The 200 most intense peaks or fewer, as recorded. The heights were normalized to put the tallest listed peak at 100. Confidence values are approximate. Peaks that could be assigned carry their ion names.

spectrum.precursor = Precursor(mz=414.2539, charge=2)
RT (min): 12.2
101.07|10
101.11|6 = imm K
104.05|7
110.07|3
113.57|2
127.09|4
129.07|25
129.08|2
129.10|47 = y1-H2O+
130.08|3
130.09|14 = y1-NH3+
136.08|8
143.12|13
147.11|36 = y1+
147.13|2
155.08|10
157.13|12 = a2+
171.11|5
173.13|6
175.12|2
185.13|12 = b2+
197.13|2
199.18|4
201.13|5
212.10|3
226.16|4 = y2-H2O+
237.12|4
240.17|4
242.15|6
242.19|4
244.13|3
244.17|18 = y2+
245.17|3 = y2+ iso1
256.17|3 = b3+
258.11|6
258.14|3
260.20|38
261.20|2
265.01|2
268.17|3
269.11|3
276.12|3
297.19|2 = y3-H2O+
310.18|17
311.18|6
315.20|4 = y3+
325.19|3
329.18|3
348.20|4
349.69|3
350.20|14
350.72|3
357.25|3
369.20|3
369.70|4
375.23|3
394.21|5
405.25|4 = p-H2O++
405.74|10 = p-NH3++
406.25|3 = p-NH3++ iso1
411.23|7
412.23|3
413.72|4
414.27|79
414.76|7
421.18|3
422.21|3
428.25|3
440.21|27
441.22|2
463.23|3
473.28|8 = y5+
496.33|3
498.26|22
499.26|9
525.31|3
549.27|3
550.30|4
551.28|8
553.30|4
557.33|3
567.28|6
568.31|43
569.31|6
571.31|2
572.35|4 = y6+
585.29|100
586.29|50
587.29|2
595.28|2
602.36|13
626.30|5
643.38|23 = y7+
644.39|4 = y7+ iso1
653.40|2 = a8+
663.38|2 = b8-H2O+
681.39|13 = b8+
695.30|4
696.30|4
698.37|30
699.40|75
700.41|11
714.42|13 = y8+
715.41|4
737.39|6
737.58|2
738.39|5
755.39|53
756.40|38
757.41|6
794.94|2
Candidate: LAAVSAAPK, secure
Molecular formula: C37H66N10O11 | Explained intensity: 21% | Taxon: Cellulophaga lytica | Precursor neutral mass: 826.493 Da | Order taken from the database: S5-A6
Likely interfering peptide: AGLSSTYK/2 at m/z 413.72, with 129.07 [b2+] | 242.15 [b3+] | 310.18 [y2+] | 329.18 [b4+] | 411.23 [y3+] | 498.26 [y4+] | 585.29 [y5+] | 698.37 [y6+] | 755.39 [y7+]

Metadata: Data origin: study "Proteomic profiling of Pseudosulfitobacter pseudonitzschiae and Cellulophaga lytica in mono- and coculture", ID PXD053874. Species in the dataset: Cellulophaga lytica and Pseudosulfitobacter pseudonitzschiae. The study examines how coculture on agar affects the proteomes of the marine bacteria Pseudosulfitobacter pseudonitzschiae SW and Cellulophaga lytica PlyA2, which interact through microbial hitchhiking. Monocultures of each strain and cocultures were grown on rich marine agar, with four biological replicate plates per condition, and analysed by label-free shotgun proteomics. Sample conditions: material: cells from agar colonies; medium: RMAR agar (1.2% agar). Enzyme used for proteolysis: trypsin. The mass spectrometer used was Orbitrap Exploris 480, with HCD as the fragmentation method.